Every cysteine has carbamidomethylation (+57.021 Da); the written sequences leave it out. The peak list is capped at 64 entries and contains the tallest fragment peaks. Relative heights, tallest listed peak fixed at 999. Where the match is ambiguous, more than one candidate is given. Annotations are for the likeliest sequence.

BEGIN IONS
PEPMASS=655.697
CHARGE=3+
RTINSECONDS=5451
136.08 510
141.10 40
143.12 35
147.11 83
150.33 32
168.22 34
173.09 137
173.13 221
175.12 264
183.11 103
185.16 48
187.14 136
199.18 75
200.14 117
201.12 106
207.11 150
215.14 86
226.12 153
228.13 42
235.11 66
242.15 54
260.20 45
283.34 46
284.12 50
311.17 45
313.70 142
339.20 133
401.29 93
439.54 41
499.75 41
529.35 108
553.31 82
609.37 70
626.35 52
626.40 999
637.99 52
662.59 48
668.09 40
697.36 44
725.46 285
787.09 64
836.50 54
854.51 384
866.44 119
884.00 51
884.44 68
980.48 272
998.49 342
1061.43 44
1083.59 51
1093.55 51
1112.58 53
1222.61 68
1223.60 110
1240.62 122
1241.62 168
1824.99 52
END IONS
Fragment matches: 173.09 (a2) | 175.12 (y1) | 187.14 (TI-CO internal) | 200.14 (NI-CO internal) | 215.14 (TI internal) | 226.12 (PQ internal) | 228.13 (NI internal) | 242.15 (QL internal) | 284.12 (b3-H2O) | 313.70 (y5(2+)) | 339.20 (PQL internal) | 401.29 (y3) | 499.75 (b9(2+)) | 529.35 (y4) | 553.31 (b5-H2O) | 609.37 (y5-NH3) | 626.40 (y5) | 725.46 (y6) | 836.50 (y7-H2O) | 854.51 (y7) | 866.44 (b8-H2O) | 884.44 (b8) | 980.48 (b9-H2O) | 998.49 (b9) | 1093.55 (b10-H2O) | 1222.61 (b11-H2O) | 1223.60 (b11-NH3) | 1240.62 (b11) | 1241.62 (b11 iso1)
Proposed peptides:
1) EATIRPTDNIEVPQLIR [near certain, 99%]
Chemical formula: C85H145N25O28
Explained intensity: 68%
Species: Dicentrarchus labrax
Observed mass: 1964.069 Da
Order not fixed by the main ion series: E1-D8

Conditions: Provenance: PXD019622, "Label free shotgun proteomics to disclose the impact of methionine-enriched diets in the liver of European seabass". The sample is from Dicentrarchus labrax. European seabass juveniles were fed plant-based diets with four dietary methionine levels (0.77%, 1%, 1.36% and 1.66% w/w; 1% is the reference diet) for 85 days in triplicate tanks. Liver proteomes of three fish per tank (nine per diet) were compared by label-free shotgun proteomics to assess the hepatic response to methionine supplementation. The sample: material: liver; time: 85 days of feeding. Cleaved with trypsin. Instrument of acquisition: Q Exactive.